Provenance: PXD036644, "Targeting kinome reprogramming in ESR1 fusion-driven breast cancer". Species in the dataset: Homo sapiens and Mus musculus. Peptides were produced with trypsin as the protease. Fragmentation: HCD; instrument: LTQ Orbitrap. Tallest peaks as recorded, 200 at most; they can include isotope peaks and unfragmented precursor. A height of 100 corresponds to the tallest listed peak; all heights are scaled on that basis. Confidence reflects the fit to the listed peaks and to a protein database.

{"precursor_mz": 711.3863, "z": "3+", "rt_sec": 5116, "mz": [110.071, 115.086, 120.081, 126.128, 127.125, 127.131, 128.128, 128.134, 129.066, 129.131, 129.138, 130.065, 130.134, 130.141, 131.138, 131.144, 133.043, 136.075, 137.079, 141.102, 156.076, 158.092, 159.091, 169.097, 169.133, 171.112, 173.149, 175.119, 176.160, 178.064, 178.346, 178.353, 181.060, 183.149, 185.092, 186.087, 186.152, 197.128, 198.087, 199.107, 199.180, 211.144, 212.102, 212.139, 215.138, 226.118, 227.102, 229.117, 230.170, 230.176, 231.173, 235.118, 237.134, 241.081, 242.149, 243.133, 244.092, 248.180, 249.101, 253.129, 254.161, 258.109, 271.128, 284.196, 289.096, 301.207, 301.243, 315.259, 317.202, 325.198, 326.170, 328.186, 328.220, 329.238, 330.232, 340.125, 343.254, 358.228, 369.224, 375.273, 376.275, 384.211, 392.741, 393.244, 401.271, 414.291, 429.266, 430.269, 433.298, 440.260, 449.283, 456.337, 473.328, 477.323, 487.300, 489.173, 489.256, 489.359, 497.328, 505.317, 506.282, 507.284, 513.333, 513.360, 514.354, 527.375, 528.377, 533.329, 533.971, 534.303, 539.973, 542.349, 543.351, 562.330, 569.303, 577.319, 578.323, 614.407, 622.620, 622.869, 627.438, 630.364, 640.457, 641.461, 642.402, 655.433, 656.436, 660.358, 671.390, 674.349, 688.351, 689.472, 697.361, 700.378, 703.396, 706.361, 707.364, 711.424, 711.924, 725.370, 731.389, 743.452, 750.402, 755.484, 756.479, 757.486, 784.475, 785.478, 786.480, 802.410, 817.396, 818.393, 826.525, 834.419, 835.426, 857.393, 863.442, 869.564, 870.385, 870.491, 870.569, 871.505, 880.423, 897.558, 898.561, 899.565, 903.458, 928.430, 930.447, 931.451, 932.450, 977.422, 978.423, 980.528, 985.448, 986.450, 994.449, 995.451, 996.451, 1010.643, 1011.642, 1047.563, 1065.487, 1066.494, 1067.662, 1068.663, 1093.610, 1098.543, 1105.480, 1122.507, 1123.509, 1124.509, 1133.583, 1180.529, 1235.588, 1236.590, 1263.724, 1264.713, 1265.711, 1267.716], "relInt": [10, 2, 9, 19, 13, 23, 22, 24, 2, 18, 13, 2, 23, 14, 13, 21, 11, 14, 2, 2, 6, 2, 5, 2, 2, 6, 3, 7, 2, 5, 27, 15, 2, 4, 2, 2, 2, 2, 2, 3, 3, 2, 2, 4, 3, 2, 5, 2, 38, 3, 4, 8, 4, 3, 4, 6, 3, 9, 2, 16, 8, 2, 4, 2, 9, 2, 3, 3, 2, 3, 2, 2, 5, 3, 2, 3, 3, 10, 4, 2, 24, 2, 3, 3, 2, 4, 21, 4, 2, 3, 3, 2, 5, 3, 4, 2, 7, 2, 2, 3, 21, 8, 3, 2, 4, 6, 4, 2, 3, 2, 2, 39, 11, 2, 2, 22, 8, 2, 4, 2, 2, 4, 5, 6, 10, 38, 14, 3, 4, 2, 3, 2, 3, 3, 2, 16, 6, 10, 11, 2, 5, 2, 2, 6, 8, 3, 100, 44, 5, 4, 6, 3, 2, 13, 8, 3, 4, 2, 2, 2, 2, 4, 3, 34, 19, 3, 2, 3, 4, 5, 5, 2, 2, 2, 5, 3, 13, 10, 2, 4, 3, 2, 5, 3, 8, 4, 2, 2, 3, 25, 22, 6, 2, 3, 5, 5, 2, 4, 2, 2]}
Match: [TMT6plex]-QALLELLGAC[Carbamidomethyl]QEAPRPH (99%)
Mods: a TMT 6/10/11-plex tag on the N-terminus and carbamidomethylation on C10; Chemical formula: C90[13C]4H155N26[15N]O27S; Mass error: -1.9 ppm; Share of listed intensity explained: 68%; Bond coverage: 15 of 16; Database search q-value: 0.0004; Protein: UMP-CMP kinase 2, mitochondrial (CMPK2, Q5EBM0); Protein's organism: Homo sapiens; Neutral mass: 2131.137 Da; Termini: one end was not made by the enzyme; Order not fixed by the main ion series: P14-R15
Ion assignments: 110.071 Imm-H, 126.128 tag reporter, 127.125 tag reporter, 127.131 tag reporter, 128.128 tag reporter, 128.134 tag reporter, 129.066 internal GA, 129.131 tag reporter, 129.138 tag reporter, 130.134 tag reporter, 130.141 tag reporter, 131.138 tag reporter, 131.144 tag reporter, 133.043 Imm-C(cam), 141.102 internal AP-CO, 156.076 y1, 169.097 internal AP, 171.112 internal LG, 215.138 internal LE-CO, 230.170 cleaved tag, 231.173 cleaved tag isotope, 235.118 y2-H2O, 242.149 internal LGA, 243.133 internal LE, 253.129 y2, 254.161 internal PR, 258.109 internal QE, 284.196 internal LLG, 289.096 internal C[Carbamidomethyl]Q, 325.198 internal APR, 330.232 a1, 358.228 b1, 401.271 a2, 429.266 b2, 430.269 b2 isotope, 489.173 internal AC[Carbamidomethyl]QE, 489.256 y4-NH3, 506.282 y4, 507.284 y4 isotope, 514.354 a3, 542.349 b3, 543.351 b3 isotope, 577.319 y5, 578.323 y5 isotope, 627.438 a4, 655.433 b4, 656.436 b4 isotope, 688.351 y6-H2O, 706.361 y6, 707.364 y6 isotope, 756.479 a5, 757.486 a5 isotope, 784.475 b5, 785.478 b5 isotope, 786.480 b5 2nd isotope, 817.396 y7-NH3, 818.393 y7-NH3 isotope, 834.419 y7, 835.426 y7 isotope, 869.564 a6, 870.569 a6 isotope, 897.558 b6, 898.561 b6 isotope, 899.565 b6 2nd isotope, 977.422 y8-NH3, 978.423 y8-NH3 isotope, 980.528 b16-NH3²⁺, 994.449 y8, 995.451 y8 isotope, 996.451 y8 2nd isotope, 1010.643 b7, 1011.642 b7 isotope, 1065.487 y9, 1066.494 y9 isotope, 1067.662 b8, 1068.663 b8 isotope, 1105.480 y10-NH3, 1122.507 y10, 1123.509 y10 isotope, 1124.509 y10 2nd isotope, 1235.588 y11, 1236.590 y11 isotope